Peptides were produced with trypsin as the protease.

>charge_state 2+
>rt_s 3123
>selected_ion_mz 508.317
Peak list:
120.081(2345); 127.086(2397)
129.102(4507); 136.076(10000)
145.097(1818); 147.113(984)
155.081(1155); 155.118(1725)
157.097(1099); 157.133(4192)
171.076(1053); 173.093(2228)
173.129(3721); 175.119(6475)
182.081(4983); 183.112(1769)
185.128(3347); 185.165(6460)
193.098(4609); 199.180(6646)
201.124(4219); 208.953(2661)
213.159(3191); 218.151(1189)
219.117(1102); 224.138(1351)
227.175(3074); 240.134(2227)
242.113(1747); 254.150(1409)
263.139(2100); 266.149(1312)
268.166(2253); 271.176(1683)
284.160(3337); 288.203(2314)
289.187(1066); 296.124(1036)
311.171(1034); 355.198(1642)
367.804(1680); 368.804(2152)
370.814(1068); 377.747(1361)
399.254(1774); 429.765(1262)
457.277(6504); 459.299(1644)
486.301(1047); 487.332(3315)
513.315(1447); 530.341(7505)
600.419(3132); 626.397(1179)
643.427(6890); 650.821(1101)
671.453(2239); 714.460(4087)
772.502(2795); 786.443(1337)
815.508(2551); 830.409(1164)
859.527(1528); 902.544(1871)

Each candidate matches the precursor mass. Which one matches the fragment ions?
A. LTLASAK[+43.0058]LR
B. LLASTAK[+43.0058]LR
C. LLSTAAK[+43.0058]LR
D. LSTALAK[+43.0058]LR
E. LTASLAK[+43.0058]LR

D
For the b and y ions, the match counts are 7 for A, 7 for B, 7 for C, 9 for D and 7 for E.

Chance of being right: 90%
Fragment assignments: 173.129 [a2], 175.119 [y1], 183.112 [b2-H2O], 201.124 [b2], 271.176 [y2-NH3], 284.160 [b3-H2O], 288.203 [y2], 355.198 [b4-H2O], 399.254 [y7-H2O 2+], 459.299 [y3], 513.315 [y4-NH3], 530.341 [y4], 626.397 [y5-NH3], 643.427 [y5], 714.460 [y6], 815.508 [y7], 902.544 [y8]